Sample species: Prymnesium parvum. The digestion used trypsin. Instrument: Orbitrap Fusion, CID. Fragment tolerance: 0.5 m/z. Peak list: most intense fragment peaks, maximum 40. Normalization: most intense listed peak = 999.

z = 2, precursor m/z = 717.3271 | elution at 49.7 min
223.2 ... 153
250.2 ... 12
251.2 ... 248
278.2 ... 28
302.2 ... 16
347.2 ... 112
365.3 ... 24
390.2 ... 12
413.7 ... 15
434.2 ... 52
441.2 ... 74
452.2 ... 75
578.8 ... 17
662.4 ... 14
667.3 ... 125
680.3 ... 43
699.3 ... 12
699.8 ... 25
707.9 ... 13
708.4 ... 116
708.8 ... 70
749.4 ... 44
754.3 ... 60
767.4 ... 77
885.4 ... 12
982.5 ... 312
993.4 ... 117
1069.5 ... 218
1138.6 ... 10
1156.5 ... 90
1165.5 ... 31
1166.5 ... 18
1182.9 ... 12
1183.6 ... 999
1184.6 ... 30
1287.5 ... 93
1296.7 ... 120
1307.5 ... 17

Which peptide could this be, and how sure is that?
1. HINSPMSPEYMK - 99%

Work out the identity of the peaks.
278.2 y2, 441.2 y3, 667.3 y5, 754.3 y6, 982.5 y8, 1069.5 y9, 1183.6 y10, 1296.7 y11, 251.2 b2, 365.3 b3, 452.2 b4, 680.3 b6, 767.4 b7, 993.4 b9, 1156.5 b10, 1287.5 b11, 1165.5 y10-H2O, 347.2 b3-H2O, 434.2 b4-H2O, 662.4 b6-H2O, 749.4 b7-H2O, 223.2 a2, 708.4 parent-H2O^2, 1184.6 y10 isotope